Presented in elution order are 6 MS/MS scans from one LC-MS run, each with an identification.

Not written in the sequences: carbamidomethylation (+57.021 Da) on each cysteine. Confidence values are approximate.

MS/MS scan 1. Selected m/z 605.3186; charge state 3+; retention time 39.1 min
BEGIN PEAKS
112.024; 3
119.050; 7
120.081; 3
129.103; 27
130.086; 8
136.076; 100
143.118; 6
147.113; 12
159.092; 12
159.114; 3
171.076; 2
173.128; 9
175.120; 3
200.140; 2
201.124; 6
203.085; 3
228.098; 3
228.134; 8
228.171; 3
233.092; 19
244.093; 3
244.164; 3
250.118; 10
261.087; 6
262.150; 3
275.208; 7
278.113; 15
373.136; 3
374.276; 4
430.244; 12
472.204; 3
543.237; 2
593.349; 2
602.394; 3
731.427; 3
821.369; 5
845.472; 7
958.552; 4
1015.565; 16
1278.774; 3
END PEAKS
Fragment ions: 147.113 [y1 +K] | 275.208 [y2 +K] | 374.276 [y3 +V] | 602.394 [y5 +EV] | 731.427 [y6 +E] | 845.472 [y7 +N] | 958.552 [y8 +L] | 1015.565 [y9 +G] | 593.349 [y11^2 +GL] | 278.113 [b2 +YN] | 129.103 [y1-H2O] | 130.086 [y1-NH3] | 261.087 [b2-NH3] | 250.118 [a2] | 200.140 [LN-CO internal] | 228.134 [LN internal] | 228.171 [VK internal] | 244.093 [NE internal] | 373.136 [NEE internal] | 472.204 [NEEV internal] | 136.076 [immonium Y]
Sequence: YNYSTGLGLNEEVVKK, probability 0.99
Backbone bonds with an ion: 10 of 15; Source protein: FeS assembly protein SufB (sufB, S6A8L7); Residues the ladder does not order: Y1-N2, Y3-T5, G6-L7, E12-V13

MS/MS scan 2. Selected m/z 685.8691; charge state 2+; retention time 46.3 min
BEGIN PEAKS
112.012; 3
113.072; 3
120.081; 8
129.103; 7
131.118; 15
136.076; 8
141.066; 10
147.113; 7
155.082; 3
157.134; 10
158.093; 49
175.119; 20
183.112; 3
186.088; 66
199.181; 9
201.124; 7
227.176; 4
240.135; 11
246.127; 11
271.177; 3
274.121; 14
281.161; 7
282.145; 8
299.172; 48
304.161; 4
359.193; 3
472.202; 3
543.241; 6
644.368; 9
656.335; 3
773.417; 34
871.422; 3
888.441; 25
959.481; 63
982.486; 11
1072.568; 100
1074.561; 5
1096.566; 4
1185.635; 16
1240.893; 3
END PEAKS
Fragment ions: 175.119 [y1 +R] | 304.161 [y2 +E] | 644.368 [y5 +NLI] | 773.417 [y6 +E] | 888.441 [y7 +D] | 959.481 [y8 +A] | 1072.568 [y9 +L] | 186.088 [b2 +NA] | 299.172 [b3 +I] | 871.422 [y7-NH3] | 281.161 [b3-H2O] | 282.145 [b3-NH3] | 158.093 [a2] | 271.177 [a3] | 199.181 [IL-CO internal] | 227.176 [IL internal] | 472.202 [DENL internal]
Sequence: NAILADENLIER, probability 0.99
Backbone bonds with an ion: 8 of 11; Source protein: Protein translocase subunit SecA (secA, S6A909); Residues the ladder does not order: N1-A2, N8-I10

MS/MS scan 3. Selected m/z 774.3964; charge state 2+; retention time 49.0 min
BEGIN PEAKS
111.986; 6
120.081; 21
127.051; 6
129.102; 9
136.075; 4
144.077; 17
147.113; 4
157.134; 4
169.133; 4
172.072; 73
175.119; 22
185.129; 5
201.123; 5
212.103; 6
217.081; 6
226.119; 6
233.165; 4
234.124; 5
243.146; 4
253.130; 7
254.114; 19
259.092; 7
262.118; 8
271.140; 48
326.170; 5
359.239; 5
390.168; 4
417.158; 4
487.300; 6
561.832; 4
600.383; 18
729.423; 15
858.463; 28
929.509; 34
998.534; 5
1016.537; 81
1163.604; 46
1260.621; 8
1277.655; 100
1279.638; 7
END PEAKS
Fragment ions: 175.119 [y1 +R] | 359.239 [y3 +AI] | 487.300 [y4 +Q] | 600.383 [y5 +L] | 729.423 [y6 +E] | 858.463 [y7 +E] | 929.509 [y8 +A] | 1016.537 [y9 +S] | 1163.604 [y10 +F] | 1277.655 [y11 +N] | 172.072 [b2 +NG] | 271.140 [b3 +V] | 998.534 [y9-H2O] | 1260.621 [y11-NH3] | 253.130 [b3-H2O] | 254.114 [b3-NH3] | 144.077 [a2] | 243.146 [a3] | 157.134 [AI-CO internal] | 185.129 [AI internal] | 234.124 [NF-CO internal] | 259.092 [EE internal] | 262.118 [NF internal] | 120.081 [immonium F]
Sequence: NGVNFSAEELQAIR, probability 0.99
Backbone bonds with an ion: 11 of 13; Source protein: Flavin-dependent thymidylate synthase (thyX, S5ZXC6); Residues the ladder does not order: N1-G2, A12-I13

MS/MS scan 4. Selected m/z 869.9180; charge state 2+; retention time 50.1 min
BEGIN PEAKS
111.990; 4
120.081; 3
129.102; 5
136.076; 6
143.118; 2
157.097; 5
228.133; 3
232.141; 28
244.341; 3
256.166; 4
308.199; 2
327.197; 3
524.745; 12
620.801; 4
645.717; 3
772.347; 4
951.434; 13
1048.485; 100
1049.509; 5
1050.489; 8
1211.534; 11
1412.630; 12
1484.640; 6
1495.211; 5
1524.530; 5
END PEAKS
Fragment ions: 232.141 [y2 +GR] | 951.434 [y8] | 1048.485 [y9 +P] | 524.745 [y9^2] | 1211.534 [y10 +Y] | 1412.630 [y12 +SN] | 157.097 [b2 +VG] | 256.166 [b3 +V] | 327.197 [b4 +A] | 129.102 [a2] | 228.133 [GVA internal] | 308.199 [PPL internal] | 120.081 [immonium F] | 136.076 [immonium Y]
Sequence: VGVASNYPPLCFSDGR, probability 0.90
Backbone bonds with an ion: 7 of 15; Source protein: Amino acid ABC transporter amino acid-binding protein (TPE_0548, S6A815); Residues the ladder does not order: V1-G2, S5-N6, P9-D14, G15-R16

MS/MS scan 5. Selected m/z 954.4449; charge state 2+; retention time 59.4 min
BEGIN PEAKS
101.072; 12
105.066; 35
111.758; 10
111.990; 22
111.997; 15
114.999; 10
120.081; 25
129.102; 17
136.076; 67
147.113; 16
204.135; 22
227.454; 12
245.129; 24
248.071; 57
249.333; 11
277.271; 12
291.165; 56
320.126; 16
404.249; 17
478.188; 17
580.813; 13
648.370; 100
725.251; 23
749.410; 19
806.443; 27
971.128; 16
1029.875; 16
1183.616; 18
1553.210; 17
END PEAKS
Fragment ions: 147.113 [y1 +K] | 204.135 [y2 +G] | 291.165 [y3 +S] | 404.249 [y4 +I] | 648.370 [y6 +PF] | 749.410 [y7 +T] | 806.443 [y8 +G] | 1183.616 [y11 +VMF] | 248.071 [b2 +SC] | 725.251 [b6] | 129.102 [y1-H2O] | 245.129 [PF internal] | 120.081 [immonium F] | 136.076 [immonium Y]
Sequence: SCYENAVMFGTPFISGK, probability 0.90
Backbone bonds with an ion: 9 of 16; Source protein: Phosphoribosylformylglycinamidine synthase subunit PurL (purL, S5ZXG4); Residues the ladder does not order: S1-C2, Y3-A6, V7-F9, P12-F13

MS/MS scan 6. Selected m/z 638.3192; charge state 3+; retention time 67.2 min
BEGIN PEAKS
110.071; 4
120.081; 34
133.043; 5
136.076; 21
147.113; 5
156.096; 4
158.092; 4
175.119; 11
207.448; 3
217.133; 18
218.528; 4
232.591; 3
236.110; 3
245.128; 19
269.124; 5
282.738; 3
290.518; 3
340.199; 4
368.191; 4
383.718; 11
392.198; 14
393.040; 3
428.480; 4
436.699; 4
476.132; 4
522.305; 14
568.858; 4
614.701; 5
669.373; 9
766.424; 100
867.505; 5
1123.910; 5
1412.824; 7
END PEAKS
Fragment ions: 175.119 [y1 +R] | 522.305 [y4 +FLS] | 669.373 [y5 +F] | 766.424 [y6 +P] | 383.718 [y6^2] | 269.124 [b3 +GPN] | 368.191 [b4 +V] | 158.092 [y1-NH3] | 245.128 [y2-NH3] | 340.199 [a4] | 392.198 [PFF internal] | 120.081 [immonium F] | 133.043 [immonium C(cam)]
Sequence: GPNVSFSNCALPFFLSR, probability 0.90
Backbone bonds with an ion: 6 of 16; Source protein: Coenzyme A disulfide reductase (TPE_2679, S6A585); Residues the ladder does not order: G1-N3, S5-L11, F14-S16

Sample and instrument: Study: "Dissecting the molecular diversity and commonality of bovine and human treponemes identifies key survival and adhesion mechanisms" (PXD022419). Conditions of this sample: organism: Treponema pedis; material: cell pellet. Proteolytic enzyme: trypsin. MS used: Q Exactive.